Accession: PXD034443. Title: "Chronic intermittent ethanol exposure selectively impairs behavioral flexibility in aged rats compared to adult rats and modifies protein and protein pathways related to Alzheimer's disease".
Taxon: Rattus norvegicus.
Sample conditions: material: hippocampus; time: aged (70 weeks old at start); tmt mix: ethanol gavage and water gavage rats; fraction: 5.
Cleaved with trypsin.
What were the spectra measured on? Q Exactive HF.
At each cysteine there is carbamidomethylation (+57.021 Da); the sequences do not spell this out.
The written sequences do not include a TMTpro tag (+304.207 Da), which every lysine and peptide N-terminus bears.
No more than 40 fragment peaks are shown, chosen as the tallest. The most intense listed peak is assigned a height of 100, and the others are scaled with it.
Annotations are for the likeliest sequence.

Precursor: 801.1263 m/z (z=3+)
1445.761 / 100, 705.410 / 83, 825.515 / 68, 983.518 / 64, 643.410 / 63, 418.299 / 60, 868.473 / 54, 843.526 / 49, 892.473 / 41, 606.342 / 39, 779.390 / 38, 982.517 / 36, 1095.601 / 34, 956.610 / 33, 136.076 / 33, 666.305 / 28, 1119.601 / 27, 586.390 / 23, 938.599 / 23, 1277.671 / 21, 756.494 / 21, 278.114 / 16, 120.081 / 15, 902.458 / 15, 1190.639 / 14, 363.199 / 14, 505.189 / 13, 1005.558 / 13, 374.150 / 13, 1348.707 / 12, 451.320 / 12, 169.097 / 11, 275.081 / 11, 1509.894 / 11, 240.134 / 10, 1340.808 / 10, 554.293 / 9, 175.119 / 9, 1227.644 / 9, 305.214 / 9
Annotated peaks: 169.10 is internal PA, 175.12 is y_1, 305.21 is intact tag, 363.20 is y_3, 418.30 is b_1, 554.29 is internal PASANL, 586.39 is b_3, 643.41 is b_4, 666.31 is y_6, 756.49 is b_5, 779.39 is y_7, 825.52 is b_6-H2O, 843.53 is b_6, 892.47 is y_8, 938.60 is b_7-H2O, 956.61 is b_7, 1005.56 is y_9, 1119.60 is y_10, 1190.64 is y_11, 1277.67 is y_12, 1348.71 is y_13, 1445.76 is y_14, 1509.89 is b_13
Best hit: LPAGISLPASANLLLSTDSTR [0.99]
PTMs: only the fixed ones
Molecular formula: C99[13C]7H182N26[15N]2O34
Intensity explained: 60%
Source protein: Amino acid transporter heavy chain SLC3A2 (Slc3a2, Q794F9)
Position in protein: 477-497
Organism: Rattus norvegicus
Specificity: one end was not made by the enzyme
Order not shown by the fragments: P2-A3, S16-D18, S19-T20